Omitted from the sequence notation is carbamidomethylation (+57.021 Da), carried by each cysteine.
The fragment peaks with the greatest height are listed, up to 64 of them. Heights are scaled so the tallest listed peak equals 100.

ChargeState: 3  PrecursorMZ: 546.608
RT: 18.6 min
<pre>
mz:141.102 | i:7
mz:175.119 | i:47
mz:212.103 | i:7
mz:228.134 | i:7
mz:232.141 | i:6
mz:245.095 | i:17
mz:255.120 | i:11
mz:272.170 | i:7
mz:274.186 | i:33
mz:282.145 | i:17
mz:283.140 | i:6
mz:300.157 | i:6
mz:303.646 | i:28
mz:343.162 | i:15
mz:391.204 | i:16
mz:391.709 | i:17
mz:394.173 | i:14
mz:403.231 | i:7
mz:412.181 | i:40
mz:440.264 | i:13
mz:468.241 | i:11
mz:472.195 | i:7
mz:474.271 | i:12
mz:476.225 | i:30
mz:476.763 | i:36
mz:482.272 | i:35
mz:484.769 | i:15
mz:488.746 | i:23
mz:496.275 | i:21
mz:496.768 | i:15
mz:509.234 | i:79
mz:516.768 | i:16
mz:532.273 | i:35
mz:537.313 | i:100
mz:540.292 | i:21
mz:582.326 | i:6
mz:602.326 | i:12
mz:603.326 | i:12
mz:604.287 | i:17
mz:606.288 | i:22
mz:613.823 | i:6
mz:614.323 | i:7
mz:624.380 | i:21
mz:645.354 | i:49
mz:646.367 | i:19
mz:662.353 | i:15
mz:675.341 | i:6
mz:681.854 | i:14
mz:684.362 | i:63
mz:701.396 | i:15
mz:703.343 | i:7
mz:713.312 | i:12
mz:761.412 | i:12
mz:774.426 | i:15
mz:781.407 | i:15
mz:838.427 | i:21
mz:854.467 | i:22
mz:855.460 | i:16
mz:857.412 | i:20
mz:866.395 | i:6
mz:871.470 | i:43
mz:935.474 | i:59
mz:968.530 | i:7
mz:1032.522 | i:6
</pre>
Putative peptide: PANEPPPPGPM(+15.99)PPAPR [confident, 99%]
PTMs: oxidation on M11
Chemical formula: C73H112N20O21S
Share of listed intensity explained: 44%
Protein: OTU domain-containing protein 5 (OTUD5, Q96G74)
Taxon: Homo sapiens
Peak assignments:
537.31	y5
509.23	b5
935.47	y9
175.12	y1
412.18	b4
606.29	b6
838.43	y8
857.41	b9
245.10	internal PM(+15.99)
391.20	y7^2
516.77	y10^2
781.41	y7
774.43	y8-CH4SO
484.77	y10-CH4SO^2
394.17	b4-H2O
440.26	y4
468.24	y9^2
272.17	y2
968.53	y10-CH4SO
703.34	b7
141.10	a2
614.32	y12^2 13C
675.34	a7
613.82	y12^2
1032.52	y10
283.14	b3

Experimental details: Sample: Homo sapiens. Experimental condition: run type: fraction series; strain: Jurkat; material: cell lysate; extract: ubiquitinated peptides (COFRADIC enrichment); method: Q Exactive. The technique used to fragment the peptides was HCD.